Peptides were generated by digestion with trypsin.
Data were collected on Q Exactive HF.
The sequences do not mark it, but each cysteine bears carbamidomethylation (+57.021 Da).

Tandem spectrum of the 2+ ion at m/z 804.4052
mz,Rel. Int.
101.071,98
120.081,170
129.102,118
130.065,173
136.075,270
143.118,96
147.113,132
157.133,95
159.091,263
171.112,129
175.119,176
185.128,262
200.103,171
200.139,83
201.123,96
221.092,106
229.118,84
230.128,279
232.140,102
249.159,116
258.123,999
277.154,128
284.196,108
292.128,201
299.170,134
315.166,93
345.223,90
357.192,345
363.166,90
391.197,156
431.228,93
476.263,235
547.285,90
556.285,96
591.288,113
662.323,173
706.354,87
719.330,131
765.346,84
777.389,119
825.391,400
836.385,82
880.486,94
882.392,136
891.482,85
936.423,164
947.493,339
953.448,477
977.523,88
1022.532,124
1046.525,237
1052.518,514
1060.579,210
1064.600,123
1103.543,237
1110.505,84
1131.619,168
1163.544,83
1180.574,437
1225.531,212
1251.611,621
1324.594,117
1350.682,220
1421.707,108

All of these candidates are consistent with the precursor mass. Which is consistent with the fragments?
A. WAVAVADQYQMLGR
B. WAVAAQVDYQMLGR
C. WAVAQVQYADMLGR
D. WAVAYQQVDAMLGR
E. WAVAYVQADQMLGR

WAVAQVQYADMLGR (C). Match counts for b and y ions: 10 for A, 10 for B, 16 for C, 12 for D and 11 for E.

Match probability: 99%
Interpreted peaks: 258.12 -> b2 | 1251.61 -> y11 | 1052.52 -> y9 | 953.45 -> y8 | 1180.57 -> y10 | 825.39 -> y7 | 357.19 -> b3 | 230.13 -> a2 | 136.08 -> imm Y | 159.09 -> imm W | 476.26 -> y4 | 1350.68 -> y12 | 292.13 -> int(QY) | 175.12 -> y1 | 662.32 -> y6 | 200.10 -> int(AQ) | 936.42 -> y8-NH3 | 391.20 -> int(VQY) | 299.17 -> int(VAQ) | 171.11 -> int(AV) | 591.29 -> y5 | 1421.71 -> y13 | 232.14 -> y2 | 101.07 -> imm Q | 143.12 -> int(AV-CO) | 556.29 -> b5 | 345.22 -> y3 | 363.17 -> int(QYA) | 1163.54 -> y10-NH3